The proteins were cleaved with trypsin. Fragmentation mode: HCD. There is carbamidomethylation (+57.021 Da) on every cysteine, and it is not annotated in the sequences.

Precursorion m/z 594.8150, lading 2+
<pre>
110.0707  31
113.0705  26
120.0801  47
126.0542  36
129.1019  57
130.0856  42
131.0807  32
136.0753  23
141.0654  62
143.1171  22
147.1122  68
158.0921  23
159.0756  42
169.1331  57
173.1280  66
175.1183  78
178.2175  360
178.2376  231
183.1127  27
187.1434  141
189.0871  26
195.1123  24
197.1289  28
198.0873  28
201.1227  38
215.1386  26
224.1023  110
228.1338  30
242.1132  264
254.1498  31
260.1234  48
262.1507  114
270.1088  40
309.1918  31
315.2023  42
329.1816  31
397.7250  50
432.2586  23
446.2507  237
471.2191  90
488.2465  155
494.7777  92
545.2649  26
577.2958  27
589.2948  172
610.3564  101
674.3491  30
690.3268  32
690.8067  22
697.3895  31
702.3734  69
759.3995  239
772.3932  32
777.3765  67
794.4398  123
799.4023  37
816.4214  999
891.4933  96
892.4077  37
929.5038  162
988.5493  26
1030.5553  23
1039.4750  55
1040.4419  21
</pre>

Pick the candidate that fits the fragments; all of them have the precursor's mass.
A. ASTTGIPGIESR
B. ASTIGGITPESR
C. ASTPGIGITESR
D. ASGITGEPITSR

B
b and y ions matched: 6 for A, 11 for B, 7 for C and 7 for D.

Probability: 99%
Fragment assignments:
y_1+ 175.1183
y_2+ 262.1507
y_4+ 488.2465
y_5+ 589.2948
y_6+ 702.3734
y_7+ 759.3995
y_8+ 816.4214
y_9+ 929.5038
y_10+ 1030.5553
b_2+ 159.0756
b_3+ 260.1234
y_1-NH3+ 158.0921
y_4-NH3+ 471.2191
y_8-NH3+ 799.4023
b_2-H2O+ 141.0654
b_3-H2O+ 242.1132
a_2+ 131.0807
TI-CO internal 187.1434
ST internal 189.0871
TI-H2O internal 197.1289
TI internal 215.1386
IGG internal 228.1338
TIGG internal 329.1816